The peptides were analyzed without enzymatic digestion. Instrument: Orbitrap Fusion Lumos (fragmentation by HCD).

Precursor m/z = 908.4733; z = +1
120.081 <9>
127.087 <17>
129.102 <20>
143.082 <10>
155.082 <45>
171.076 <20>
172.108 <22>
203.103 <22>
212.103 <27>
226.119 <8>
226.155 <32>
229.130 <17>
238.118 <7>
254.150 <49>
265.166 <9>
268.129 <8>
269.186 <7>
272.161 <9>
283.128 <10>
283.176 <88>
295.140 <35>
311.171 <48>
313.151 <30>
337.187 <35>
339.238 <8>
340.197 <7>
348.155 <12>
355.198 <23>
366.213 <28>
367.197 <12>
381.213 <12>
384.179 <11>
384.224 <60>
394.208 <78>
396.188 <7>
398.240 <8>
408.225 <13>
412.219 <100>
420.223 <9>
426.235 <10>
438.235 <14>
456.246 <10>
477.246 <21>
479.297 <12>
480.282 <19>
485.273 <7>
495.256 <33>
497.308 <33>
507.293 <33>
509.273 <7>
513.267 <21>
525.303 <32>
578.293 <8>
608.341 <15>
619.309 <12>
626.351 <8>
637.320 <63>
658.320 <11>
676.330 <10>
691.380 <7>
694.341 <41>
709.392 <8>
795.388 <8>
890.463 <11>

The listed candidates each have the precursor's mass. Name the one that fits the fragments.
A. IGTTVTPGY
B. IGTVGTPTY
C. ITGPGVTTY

C, that is, ITGPGVTTY. Matched b and y ions stand at 3 for A, 5 for B and 9 for C.

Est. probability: 99%
Ion assignments: 212.103 [internal GPG], 254.150 [internal PGV], 272.161 [b(3)+], 283.128 [y(2)+], 311.171 [internal GPGV], 313.151 [internal TGPG], 355.198 [internal PGVT], 384.179 [y(3)+], 398.240 [a(5)+], 408.225 [b(5)-H2O+], 426.235 [b(5)+], 456.246 [internal PGVTT], 497.308 [a(6)+], 507.293 [b(6)-H2O+], 525.303 [b(6)+], 608.341 [b(7)-H2O+], 619.309 [y(6)-H2O+], 626.351 [b(7)+], 637.320 [y(6)+], 676.330 [y(7)-H2O+], 694.341 [y(7)+], 709.392 [b(8)-H2O+], 795.388 [y(8)+], 890.463 [precursor-H2O+]